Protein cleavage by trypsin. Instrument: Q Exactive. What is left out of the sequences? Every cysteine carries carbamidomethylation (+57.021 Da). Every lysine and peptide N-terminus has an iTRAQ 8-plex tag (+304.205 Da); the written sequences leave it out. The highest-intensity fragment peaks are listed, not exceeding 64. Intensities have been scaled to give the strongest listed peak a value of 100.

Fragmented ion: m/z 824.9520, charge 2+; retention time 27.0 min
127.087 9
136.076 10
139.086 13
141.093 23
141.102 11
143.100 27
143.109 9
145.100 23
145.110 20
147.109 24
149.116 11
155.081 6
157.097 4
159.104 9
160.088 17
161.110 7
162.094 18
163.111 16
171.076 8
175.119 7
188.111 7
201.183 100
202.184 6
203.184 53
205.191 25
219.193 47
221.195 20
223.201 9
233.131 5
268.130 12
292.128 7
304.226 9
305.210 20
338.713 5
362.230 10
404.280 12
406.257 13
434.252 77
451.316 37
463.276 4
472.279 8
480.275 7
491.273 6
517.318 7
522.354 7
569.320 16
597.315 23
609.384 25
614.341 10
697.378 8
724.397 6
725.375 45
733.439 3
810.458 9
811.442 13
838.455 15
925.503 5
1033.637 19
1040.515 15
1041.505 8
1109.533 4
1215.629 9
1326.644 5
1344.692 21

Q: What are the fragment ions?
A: 136.076 [immonium Y], 305.210 [intact tag], 406.257 [a(1)], 434.252 [b(1)], 451.316 [y(1)], 522.354 [y(2)], 569.320 [a(2)], 597.315 [b(2)], 609.384 [y(3)], 697.378 [a(3)], 725.375 [b(3)], 810.458 [a(4)], 811.442 [y(5)], 838.455 [b(4)], 1040.515 [b(6)], 1109.533 [b(7)-18]

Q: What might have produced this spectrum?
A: EYQLSDSAK
Est. probability: 0.99
Close rivals: none found

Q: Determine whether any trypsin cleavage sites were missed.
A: Count: 0.

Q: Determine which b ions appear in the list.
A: b1, b2, b3, b4 and b6.

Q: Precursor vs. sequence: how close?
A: Expected m/z 824.9537; deviation -2.1 ppm.